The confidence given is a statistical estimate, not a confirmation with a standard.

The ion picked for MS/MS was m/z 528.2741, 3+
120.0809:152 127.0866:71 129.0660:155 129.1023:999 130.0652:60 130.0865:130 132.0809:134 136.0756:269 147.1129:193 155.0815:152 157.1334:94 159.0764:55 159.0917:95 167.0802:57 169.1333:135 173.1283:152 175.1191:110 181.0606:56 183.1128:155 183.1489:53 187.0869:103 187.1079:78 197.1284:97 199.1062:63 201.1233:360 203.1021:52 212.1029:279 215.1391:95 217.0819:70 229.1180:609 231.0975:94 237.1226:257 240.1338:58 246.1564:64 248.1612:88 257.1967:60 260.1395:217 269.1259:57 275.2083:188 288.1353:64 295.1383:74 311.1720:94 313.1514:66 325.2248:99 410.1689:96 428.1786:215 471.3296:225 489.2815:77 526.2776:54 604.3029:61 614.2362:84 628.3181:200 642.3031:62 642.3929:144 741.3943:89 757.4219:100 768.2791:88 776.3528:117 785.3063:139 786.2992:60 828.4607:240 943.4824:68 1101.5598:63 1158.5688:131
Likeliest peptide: IDVPGGTDADGNPVKK (prob. 0.99)
Modified residues: none
Precursor error: +0.4 ppm
Cleavages seen: 11 of 15
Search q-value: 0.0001
Precursor neutral mass: 1581.800 Da
Order not shown by the fragments: I1-D2, G6-T7, G11-N12, P13-V14
Interpreted peaks:
y1-H2O: 129.1023
y1-NH3: 130.0865
y1: 147.1129
a2: 201.1233
int. PGG: 212.1029
b2: 229.1180
y2-H2O: 257.1967
int. GNP: 269.1259
y2: 275.2083
int. NPV: 311.1720
int. PGGT: 313.1514
int. PVK: 325.2248
int. PGGTD: 428.1786
y4: 471.3296
y13^2: 628.3181
y6: 642.3929
y7: 757.4219
y8: 828.4607
y9: 943.4824
y11: 1101.5598
y12: 1158.5688

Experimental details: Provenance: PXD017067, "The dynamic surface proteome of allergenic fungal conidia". The digestion used trypsin. Run on Q Exactive.